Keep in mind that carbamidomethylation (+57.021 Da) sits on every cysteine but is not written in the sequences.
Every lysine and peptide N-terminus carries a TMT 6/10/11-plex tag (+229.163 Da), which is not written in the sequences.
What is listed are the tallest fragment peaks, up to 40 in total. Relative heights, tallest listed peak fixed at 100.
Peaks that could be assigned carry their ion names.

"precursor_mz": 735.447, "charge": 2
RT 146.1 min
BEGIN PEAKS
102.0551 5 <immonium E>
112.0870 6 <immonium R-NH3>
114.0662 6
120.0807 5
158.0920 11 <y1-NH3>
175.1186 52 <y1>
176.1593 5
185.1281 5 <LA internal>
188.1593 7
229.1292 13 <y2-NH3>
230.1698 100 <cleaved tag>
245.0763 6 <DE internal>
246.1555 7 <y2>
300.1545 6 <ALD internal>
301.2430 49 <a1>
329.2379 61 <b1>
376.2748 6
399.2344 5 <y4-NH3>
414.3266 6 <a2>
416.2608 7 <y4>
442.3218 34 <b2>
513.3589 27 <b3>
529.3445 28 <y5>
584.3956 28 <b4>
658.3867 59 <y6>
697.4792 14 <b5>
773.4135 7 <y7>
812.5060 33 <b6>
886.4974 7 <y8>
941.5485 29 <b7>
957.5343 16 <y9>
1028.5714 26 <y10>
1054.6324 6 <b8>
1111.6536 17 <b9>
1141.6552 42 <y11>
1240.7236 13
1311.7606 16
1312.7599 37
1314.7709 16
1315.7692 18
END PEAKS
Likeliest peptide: VLAALDELGLAR (confidence 0.99)
Modified residues: only the fixed ones
Monoisotopic mass: 1468.8816 Da
Bond coverage: 11 of 11
From protein: Steryl-sulfatase (Sts, P50427)
Neutral mass: 1468.879 Da
Order taken from the database: none

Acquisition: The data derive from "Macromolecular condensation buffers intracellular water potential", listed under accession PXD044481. The sample was prepared from Mus musculus. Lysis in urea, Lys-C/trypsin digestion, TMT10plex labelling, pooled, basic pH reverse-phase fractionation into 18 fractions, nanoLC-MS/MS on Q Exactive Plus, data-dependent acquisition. Sample conditions: material: primary lung fibroblasts; tmt channels: control, hypoosmotic, hyperosmotic, low temperature, high temperature (duplicates) mixed in one run. Enzymatic digestion was performed using trypsin. Fragmentation method: HCD.